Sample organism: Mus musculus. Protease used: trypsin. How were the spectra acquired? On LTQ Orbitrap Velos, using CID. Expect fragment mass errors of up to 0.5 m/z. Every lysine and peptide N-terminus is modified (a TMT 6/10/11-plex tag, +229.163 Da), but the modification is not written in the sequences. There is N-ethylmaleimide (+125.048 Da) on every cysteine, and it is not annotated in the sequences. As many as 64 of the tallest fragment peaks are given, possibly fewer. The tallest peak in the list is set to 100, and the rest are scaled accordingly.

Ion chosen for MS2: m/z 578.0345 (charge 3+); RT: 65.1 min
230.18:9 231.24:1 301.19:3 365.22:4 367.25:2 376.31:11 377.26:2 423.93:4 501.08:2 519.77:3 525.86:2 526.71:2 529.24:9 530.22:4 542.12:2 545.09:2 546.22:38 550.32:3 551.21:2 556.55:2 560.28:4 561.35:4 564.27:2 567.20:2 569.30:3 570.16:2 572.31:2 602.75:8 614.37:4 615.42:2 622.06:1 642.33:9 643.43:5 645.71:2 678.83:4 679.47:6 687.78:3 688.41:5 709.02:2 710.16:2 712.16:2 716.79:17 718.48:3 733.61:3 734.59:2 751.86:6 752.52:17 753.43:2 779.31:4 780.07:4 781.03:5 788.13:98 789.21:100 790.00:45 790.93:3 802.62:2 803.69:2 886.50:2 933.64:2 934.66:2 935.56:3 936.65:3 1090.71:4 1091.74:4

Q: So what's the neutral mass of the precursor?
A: (m/z − 1.00728) × 3 = 1731.082 Da.

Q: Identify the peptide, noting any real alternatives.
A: ACIPFLKK (99%)

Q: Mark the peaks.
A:
* 546.22 = y5++
* 716.79 = y7++
* 376.31 = y1
* 642.33 = b3
* 529.24 = b2
* 1090.71 = y5
* 614.37 = a3
* 530.22 = b2 M+1
* 301.19 = b1
* 733.61 = y2
* 377.26 = y1 M+1
* 886.50 = b5

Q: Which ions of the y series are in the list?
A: y1, y2, y5 and y7.

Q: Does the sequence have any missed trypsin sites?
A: 1, after K7.